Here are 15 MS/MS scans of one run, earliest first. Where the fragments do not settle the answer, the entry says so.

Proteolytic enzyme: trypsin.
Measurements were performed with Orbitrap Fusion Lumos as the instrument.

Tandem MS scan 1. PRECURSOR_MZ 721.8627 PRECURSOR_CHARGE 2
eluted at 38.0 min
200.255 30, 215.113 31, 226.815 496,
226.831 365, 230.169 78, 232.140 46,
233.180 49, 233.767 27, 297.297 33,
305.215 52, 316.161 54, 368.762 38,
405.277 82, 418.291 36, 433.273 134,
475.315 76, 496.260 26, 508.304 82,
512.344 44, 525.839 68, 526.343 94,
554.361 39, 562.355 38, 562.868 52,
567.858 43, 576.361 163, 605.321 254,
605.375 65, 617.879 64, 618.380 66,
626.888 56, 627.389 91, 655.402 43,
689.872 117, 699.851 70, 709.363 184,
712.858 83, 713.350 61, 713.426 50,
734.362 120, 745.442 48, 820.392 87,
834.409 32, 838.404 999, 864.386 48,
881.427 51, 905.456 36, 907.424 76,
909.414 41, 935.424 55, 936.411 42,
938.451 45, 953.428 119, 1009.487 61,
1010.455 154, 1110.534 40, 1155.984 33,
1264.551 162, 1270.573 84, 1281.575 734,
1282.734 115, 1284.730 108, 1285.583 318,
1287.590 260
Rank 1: [+304.2071]-QGN[+0.9840]EFGATTGR
Reliability: near certain
Next best: none
Calculated monoisotopic mass: 1441.7122 Da
Mass error: -0.9 ppm
Bonds covered: 9 of 10
Peaks accounted for: y2-NH3 215.113, y2 232.140, tag ion 305.215, y3-NH3 316.161, a1 405.277, b1 433.273, b3 605.321, y7 709.363, precursor-H2O++ 712.858, precursor-NH3++ 713.350, b4 734.362, y8-H2O 820.392, y8 838.404, b5 881.427, y9-H2O 935.424, y9-NH3 936.411, b6 938.451, y9 953.428, b7 1009.487, y10 1010.455, b8 1110.534

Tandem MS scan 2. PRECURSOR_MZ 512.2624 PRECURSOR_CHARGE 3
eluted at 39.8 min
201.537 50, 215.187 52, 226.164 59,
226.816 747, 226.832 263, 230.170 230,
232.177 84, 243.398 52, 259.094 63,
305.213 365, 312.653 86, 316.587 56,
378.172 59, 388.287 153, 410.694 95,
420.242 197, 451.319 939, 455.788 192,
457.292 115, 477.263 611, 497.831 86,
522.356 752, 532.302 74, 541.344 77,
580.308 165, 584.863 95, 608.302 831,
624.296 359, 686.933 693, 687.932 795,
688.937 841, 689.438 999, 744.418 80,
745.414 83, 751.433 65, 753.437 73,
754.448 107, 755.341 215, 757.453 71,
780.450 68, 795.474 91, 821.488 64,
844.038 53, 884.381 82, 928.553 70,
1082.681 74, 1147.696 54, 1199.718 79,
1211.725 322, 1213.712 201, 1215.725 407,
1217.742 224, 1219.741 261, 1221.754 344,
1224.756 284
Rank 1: [+304.2071]-N[+0.9840]GM[+15.9949]MEEAK[+304.2071]
Reliability: toss-up
Next best: [+304.2071]-N[+0.9840]GMM[+15.9949]EEAK[+304.2071] (long shot)
Peaks accounted for (first sequence): y1++ 226.164, tag ion 305.213, b1 420.242, y1 451.319, b2 477.263, y2 522.356, b3 624.296, b4 755.341, y4 780.450, b5 884.381

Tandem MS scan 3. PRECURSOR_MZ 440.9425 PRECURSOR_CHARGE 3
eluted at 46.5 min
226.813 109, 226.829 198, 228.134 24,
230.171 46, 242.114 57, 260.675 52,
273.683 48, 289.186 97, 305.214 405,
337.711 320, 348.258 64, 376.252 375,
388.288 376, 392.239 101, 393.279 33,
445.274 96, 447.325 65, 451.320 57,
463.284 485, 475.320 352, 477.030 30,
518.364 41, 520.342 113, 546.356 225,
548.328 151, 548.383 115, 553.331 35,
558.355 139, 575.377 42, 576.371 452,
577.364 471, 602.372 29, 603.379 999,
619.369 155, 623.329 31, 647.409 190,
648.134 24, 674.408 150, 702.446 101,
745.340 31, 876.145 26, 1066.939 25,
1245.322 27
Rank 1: [+304.2071]-ASLAPGS[-18.0106]K[+304.2071]
Reliability: very likely
Next best: none
Calculated monoisotopic mass: 1319.8058 Da
Mass error: -0.1 ppm
Bonds covered: 7 of 7
Peaks accounted for: y2++ 260.675, y3++ 289.186, tag ion 305.214, y4++ 337.711, a1 348.258, b1 376.252, b2-H2O 445.274, y1 451.320, b2 463.284, y2 520.342, b3-H2O 558.355, b3 576.371, y3 577.364, b4 647.409

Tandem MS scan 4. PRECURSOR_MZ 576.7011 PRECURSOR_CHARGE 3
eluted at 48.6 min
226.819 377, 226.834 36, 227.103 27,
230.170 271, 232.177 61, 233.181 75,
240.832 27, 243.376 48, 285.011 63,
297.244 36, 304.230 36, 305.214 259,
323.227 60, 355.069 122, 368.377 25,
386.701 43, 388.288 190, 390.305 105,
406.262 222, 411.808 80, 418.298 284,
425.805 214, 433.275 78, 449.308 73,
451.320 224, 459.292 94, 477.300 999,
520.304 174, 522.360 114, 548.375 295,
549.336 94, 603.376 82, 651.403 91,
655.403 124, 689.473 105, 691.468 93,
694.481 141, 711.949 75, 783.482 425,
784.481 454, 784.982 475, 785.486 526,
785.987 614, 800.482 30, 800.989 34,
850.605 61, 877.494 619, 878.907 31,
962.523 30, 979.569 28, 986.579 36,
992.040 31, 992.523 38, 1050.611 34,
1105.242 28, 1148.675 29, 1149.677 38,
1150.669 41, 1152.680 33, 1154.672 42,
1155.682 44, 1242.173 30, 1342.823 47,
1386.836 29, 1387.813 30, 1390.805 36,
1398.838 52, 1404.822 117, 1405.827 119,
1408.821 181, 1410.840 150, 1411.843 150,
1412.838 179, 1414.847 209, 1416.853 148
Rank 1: [+304.2071]-LK[+304.2071]PEEAK[+304.2071] picked at isotope +1
Reliability: very likely
Next best: none
Calculated monoisotopic mass: 1726.0811 Da
Bonds covered: 5 of 6
Peaks accounted for: tag ion 305.214, a1 390.305, b1 418.298, b2++ 425.805, y1 451.320, y2 522.360, b5++ 603.376, y3 651.403, y6++ 655.403, b2 850.605, y5 877.494

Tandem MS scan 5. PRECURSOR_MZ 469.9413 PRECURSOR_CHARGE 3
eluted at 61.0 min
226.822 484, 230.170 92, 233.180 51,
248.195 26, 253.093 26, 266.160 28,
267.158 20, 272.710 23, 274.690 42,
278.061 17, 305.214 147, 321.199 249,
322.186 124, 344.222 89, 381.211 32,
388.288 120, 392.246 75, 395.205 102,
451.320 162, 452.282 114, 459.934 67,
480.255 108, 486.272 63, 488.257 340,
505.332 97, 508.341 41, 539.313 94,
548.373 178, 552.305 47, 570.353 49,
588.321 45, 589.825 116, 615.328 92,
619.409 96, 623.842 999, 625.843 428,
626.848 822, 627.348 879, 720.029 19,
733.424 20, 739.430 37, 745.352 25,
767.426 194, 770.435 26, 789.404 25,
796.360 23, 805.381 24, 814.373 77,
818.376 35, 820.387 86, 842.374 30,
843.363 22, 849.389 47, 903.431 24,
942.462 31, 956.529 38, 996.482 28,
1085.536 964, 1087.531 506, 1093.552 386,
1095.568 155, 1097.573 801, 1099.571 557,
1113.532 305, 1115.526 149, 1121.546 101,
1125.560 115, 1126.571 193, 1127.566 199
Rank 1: [+304.2071]-FSVEAPK[+304.2071] and a sodium ion in place of a proton (+21.982 Da), position not fixed by the fragments
Reliability: toss-up
Next best: none
Peaks accounted for: y2++ 274.690, tag ion 305.214, y1 451.320, b1 452.282, b2 539.313, y2 548.373, y3 619.409, y4 770.435, b4 789.404, y6 956.529

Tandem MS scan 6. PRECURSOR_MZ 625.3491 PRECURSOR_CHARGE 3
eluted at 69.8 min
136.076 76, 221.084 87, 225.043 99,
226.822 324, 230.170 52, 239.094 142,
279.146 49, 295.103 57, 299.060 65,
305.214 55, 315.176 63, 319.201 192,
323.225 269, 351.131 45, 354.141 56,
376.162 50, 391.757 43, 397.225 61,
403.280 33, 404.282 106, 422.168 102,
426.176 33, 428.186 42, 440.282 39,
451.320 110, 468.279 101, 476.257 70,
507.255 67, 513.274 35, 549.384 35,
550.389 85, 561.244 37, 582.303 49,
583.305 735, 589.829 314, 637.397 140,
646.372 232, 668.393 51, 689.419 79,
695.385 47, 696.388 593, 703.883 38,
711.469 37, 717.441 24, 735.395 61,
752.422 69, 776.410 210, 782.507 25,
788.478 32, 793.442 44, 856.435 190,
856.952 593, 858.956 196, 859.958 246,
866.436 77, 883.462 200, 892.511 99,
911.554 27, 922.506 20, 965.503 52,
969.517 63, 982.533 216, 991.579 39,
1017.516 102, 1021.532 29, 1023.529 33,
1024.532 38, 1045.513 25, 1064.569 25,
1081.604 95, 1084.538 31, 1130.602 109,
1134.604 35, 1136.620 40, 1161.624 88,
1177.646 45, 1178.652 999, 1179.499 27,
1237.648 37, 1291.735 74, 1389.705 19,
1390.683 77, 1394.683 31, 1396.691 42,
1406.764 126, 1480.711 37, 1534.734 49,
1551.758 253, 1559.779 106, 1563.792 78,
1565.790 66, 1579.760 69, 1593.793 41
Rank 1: no reliable match

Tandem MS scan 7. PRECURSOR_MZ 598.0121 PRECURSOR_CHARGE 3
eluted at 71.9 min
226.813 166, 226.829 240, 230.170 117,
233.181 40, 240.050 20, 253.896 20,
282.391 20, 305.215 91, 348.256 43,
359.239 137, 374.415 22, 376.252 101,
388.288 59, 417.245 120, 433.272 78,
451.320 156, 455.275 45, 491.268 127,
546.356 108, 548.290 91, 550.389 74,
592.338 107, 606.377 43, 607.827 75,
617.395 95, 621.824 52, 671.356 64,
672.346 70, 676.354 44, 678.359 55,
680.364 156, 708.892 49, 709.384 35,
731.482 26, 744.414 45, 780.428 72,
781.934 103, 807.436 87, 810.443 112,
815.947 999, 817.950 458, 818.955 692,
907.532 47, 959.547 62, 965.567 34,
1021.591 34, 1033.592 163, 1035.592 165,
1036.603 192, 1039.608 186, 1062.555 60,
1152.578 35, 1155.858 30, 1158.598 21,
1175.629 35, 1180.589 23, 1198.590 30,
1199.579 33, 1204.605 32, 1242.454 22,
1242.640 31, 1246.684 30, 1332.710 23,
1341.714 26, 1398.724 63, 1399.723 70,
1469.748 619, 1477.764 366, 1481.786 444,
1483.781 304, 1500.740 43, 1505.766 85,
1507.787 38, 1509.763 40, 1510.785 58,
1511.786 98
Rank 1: no reliable match

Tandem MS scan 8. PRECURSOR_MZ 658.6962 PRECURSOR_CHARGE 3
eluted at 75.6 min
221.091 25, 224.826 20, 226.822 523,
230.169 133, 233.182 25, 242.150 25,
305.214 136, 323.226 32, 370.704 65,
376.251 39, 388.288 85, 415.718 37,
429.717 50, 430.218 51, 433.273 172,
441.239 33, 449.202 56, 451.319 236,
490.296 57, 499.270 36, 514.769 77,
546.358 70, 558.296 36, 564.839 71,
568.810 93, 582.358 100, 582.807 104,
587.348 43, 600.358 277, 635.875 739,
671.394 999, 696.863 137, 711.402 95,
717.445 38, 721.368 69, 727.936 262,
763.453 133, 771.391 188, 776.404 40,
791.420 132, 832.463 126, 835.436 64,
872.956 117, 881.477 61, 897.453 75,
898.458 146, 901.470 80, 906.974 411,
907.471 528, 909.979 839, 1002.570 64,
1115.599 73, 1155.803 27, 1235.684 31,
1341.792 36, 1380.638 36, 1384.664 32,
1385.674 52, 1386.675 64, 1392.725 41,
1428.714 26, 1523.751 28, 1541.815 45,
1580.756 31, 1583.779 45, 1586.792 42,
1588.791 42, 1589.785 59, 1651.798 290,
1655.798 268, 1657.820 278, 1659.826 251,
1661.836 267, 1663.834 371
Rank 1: [+304.2071]-QLQANPWVEMK[+304.2071] plus a sodium ion in place of a proton (+21.982 Da), site not determined
Reliability: long shot
Next best: none
Peaks accounted for: tag ion 305.214, b1 433.273, y1 451.319, b2 546.358, y6++ 558.296, y2 582.358, y4 832.463, y6 1115.599, b9 1392.725, y9 1428.714, b10 1523.751, y10 1541.815

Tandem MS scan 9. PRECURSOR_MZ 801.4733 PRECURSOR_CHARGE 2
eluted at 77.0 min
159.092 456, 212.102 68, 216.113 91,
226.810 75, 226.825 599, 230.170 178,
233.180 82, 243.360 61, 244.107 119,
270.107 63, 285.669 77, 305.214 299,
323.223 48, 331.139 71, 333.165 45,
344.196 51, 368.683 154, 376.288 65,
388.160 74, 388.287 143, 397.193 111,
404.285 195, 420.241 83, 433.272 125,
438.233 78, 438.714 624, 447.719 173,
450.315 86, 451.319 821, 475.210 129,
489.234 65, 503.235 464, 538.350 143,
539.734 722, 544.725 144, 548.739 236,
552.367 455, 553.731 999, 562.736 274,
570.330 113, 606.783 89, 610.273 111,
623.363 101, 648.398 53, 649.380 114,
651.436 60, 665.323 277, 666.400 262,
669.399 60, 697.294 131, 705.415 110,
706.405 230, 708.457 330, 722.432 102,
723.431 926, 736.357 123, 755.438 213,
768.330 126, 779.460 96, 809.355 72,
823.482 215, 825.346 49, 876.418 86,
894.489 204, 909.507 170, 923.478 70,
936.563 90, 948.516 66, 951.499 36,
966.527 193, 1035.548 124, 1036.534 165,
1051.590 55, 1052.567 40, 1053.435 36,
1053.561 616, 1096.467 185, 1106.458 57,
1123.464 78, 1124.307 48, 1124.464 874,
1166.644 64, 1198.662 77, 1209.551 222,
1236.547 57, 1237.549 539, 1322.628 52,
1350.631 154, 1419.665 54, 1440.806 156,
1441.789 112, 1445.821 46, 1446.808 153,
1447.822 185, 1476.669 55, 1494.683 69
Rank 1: [+304.2071]-VFDLN[+0.9840]GISK[+304.2071]
Reliability: very likely
Next best: none
Calculated monoisotopic mass: 1600.9322 Da
Mass error: -0.1 ppm
Bonds covered: 8 of 8
Peaks accounted for: tag ion 305.214, a1 376.288, b1 404.285, y1 451.319, y2 538.350, y3 651.436, y4 708.457, b4 779.460, y5 823.482, b5 894.489, y6 936.563, b6 951.499, y7 1051.590, y8 1198.662

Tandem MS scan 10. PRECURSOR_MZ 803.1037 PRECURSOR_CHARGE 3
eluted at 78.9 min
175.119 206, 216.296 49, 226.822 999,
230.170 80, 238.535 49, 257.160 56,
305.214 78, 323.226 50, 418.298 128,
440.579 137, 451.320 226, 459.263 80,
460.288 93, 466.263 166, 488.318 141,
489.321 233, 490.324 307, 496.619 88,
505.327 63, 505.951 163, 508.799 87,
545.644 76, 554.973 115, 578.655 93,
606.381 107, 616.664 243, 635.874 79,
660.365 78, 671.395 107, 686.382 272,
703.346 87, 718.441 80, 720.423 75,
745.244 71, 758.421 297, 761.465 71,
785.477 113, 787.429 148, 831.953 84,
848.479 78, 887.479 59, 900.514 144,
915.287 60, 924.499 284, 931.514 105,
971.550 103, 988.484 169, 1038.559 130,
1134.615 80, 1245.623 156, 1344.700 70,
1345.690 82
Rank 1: [+304.2071]-ISTNQTIVGSLGLDYHLDR picked at isotope +1
Reliability: near certain
Next best: none
Calculated monoisotopic mass: 2405.2875 Da
Bonds covered: 10 of 18
Peaks accounted for: y1 175.119, tag ion 305.214, b1 418.298, b2 505.327, b3 606.381, y5 703.346, b4 720.423, b5 848.479, b6-H2O 931.514, y8 988.484, y11 1245.623, y12 1344.700

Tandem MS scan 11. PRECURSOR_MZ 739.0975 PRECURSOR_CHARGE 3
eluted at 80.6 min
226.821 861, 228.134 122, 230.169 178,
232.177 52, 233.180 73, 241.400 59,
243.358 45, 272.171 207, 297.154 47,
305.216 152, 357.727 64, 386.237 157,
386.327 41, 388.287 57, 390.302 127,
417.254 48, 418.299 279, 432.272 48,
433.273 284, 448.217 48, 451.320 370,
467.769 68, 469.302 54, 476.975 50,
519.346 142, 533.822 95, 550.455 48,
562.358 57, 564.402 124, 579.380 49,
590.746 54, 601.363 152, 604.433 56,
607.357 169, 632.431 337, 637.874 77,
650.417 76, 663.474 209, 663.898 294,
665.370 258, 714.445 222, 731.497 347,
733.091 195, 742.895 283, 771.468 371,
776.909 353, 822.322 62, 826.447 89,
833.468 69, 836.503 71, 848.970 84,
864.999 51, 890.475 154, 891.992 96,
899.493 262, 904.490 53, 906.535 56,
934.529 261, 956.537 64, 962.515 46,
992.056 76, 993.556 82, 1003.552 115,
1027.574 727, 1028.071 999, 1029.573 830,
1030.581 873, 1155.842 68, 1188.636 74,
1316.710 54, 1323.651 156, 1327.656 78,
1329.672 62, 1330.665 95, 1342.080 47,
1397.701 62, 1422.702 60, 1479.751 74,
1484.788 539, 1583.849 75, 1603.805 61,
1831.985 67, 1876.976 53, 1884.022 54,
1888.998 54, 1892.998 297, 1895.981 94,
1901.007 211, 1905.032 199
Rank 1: [+304.2071]-LTIVPAQTSAEDVLK[+304.2071], carrying a sodium ion in place of a proton (+21.982 Da) at an undetermined site
Reliability: very likely
Next best: none
Peaks accounted for: PAQ internal 297.154, tag ion 305.216, a1 390.302, b1 418.299, y1 451.320, b2 519.346, y2 564.402, a3 604.433, b3 632.431, y3 663.474, b4 731.497, precursor-H2O+++ 733.091, y11++ 742.895, y13++ 848.970, y14++ 899.493, y8 1188.636, y9 1316.710, y11 1484.788, y12 1583.849

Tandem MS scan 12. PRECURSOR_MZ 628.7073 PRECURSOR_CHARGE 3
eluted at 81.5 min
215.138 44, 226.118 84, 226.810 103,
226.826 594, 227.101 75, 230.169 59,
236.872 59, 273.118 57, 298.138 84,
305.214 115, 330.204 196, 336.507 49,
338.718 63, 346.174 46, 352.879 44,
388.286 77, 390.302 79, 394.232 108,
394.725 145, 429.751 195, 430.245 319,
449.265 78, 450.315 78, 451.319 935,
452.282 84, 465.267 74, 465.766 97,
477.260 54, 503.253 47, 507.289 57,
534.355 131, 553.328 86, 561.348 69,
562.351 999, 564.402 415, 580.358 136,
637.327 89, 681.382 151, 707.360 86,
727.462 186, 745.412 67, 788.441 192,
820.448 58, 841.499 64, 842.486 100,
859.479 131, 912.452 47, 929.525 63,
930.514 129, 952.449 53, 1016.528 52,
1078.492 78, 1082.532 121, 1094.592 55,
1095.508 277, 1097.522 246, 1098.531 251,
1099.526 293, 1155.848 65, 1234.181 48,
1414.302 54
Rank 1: [+304.2071]-SGLPQ[+0.9840]AALNYIK[+304.2071]
Reliability: near certain
Next best: none
Calculated monoisotopic mass: 1883.1013 Da
Mass error: -0.7 ppm
Bonds covered: 9 of 11
Peaks accounted for: PQ[+0.9840]A internal 298.138, tag ion 305.214, b2 449.265, y1 451.319, a3 534.355, b3 562.351, y2 564.402, y3 727.462, b5 788.441, y4 841.499, b6 859.479, b7 930.514

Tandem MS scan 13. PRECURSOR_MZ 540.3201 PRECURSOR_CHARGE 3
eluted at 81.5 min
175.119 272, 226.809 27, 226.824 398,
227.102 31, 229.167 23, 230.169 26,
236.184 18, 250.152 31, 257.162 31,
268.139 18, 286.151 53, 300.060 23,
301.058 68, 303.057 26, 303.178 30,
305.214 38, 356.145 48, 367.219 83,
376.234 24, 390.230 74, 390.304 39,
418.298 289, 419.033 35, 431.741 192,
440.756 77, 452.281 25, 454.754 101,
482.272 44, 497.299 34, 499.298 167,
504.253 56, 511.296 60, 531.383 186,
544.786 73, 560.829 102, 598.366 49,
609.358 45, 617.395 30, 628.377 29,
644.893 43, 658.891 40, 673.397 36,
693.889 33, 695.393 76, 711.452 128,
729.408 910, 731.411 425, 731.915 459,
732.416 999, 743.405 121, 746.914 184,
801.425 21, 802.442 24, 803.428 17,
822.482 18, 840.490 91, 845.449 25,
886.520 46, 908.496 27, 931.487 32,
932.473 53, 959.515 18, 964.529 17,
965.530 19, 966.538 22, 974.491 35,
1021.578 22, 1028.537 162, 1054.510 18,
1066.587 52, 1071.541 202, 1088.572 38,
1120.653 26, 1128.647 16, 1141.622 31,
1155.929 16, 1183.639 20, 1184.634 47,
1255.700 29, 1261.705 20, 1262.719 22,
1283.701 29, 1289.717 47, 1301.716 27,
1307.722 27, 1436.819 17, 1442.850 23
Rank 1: [+304.2071]-LIPEELVPVQR plus a sodium ion in place of a proton (+21.982 Da), site not determined
Reliability: very likely
Next best: none
Peaks accounted for: y1 175.119, y4++ 250.152, y2-NH3 286.151, y2 303.178, tag ion 305.214, a1 390.304, b1 418.298, y4-NH3 482.272, y4 499.298, b2 531.383, y9++ 544.786, y5 598.366, y6 711.452, y7-H2O 822.482, y7 840.490, b5 908.496, y8-NH3 974.491, b6 1021.578, y9-NH3 1071.541, y9 1088.572, b7 1120.653, y10-H2O 1183.639, y10-NH3 1184.634

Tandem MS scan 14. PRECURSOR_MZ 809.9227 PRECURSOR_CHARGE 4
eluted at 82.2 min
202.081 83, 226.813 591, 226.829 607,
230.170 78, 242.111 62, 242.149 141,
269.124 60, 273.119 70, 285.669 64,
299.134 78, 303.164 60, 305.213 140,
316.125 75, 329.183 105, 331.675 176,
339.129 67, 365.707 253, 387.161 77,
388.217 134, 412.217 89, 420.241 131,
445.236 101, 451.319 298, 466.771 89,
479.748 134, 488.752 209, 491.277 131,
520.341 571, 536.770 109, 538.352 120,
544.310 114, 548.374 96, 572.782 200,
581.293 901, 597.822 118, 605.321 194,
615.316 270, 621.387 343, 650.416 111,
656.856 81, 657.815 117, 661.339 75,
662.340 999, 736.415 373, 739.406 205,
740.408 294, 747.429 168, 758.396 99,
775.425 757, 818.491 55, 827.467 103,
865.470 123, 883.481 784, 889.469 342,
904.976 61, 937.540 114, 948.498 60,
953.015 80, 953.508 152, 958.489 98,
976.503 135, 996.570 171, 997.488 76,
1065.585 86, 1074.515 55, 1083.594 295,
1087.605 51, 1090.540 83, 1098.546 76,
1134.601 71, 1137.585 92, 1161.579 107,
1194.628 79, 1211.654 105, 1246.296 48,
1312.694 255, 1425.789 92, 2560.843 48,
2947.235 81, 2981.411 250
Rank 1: [+304.2071]-DANGINSNATSASLQLTQTLFDMSK[+304.2071] picked at isotope +1
Reliability: likely
Next best: [+304.2071]-DANGINSNATSASLQLTQ[+0.9840]TLFDMSK[+304.2071] (long shot); [+304.2071]-DANGINSNATSASLQ[+0.9840]LTQTLFDMSK[+304.2071] (long shot)
Peaks accounted for (first sequence): SNA internal 273.119, tag ion 305.213, NSN internal 316.125, SLQ internal 329.183, NSNA internal 387.161, b1 420.241, y1 451.319, b2 491.277, y2-H2O 520.341, y2 538.352, b3 605.321, b4 662.340, a5 747.429, b5-NH3 758.396, b5 775.425, b6 889.469, b7-H2O 958.489, b7 976.503, b8 1090.540, b9 1161.579

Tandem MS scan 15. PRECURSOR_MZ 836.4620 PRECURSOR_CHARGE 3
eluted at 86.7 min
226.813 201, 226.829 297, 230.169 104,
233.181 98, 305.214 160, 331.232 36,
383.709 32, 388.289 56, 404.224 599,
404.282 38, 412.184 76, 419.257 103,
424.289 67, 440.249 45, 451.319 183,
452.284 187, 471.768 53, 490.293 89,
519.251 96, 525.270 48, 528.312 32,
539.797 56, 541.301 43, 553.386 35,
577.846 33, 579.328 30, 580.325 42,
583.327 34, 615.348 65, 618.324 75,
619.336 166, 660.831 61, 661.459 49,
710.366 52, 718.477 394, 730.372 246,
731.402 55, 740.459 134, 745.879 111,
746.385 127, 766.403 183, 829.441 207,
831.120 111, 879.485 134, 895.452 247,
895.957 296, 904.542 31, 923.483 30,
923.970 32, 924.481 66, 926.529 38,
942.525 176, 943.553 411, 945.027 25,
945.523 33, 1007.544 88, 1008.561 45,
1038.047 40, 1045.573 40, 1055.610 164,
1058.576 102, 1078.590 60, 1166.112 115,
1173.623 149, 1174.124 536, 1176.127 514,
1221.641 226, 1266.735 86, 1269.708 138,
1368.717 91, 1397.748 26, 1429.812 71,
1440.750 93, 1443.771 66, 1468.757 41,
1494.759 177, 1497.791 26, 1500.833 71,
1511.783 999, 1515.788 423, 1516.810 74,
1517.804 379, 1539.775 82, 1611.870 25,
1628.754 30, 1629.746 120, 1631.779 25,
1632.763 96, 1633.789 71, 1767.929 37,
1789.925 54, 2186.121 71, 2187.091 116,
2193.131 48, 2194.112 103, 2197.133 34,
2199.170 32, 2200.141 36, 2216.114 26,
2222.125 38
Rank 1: [+304.2071]-NAEFLQAYGVAIADGPLK[+304.2071] + a sodium ion in place of a proton (+21.982 Da) (site open)
Reliability: very likely
Next best: none
Peaks accounted for: tag ion 305.214, y3++ 331.232, b1 419.257, y1 451.319, b2 490.293, b3 619.336, y3 661.459, y4 718.477, b4 766.403, b5 879.485, y6 926.529, y15++ 945.027, y15++ iso1 945.523, b6 1007.544, b7 1078.590, y10 1266.735, b10 1397.748, y11 1429.812, b11 1468.757, y12 1500.833, y13-NH3 1611.870, b14 1789.925